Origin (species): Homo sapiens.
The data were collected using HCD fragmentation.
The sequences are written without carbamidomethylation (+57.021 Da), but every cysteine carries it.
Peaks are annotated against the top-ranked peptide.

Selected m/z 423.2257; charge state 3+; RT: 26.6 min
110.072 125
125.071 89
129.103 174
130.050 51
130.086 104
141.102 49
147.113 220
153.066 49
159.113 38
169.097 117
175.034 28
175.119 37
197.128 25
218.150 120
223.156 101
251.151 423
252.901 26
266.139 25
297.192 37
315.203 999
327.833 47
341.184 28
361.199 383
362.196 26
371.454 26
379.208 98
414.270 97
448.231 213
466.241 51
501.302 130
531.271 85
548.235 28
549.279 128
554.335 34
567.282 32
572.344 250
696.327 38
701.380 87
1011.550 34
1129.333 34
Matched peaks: 147.113 [y1] | 218.150 [y2] | 315.203 [y3] | 414.270 [y4] | 501.302 [y5] | 572.344 [y6] | 701.380 [y7] | 251.151 [b2] | 379.208 [b3] | 466.241 [b4] | 567.282 [b5] | 696.327 [b6] | 129.103 [y1-H2O] | 130.086 [y1-NH3] | 297.192 [y3-H2O] | 554.335 [y6-H2O] | 361.199 [b3-H2O] | 448.231 [b4-H2O] | 549.279 [b5-H2O] | 223.156 [a2] | 141.102 [internal-PA-CO] | 169.097 [internal-PA] | 197.128 [internal-VP] | 110.072 [immonium H]
Sequence: HLQSTEASVPAK, probability 99%
Mods: none
Formula: C54H90N16O19
Theoretical neutral mass: 1266.6568 Da
Share of listed intensity explained: 86%
Neutral mass: 1266.655 Da
Residues the ladder does not order: H1-L2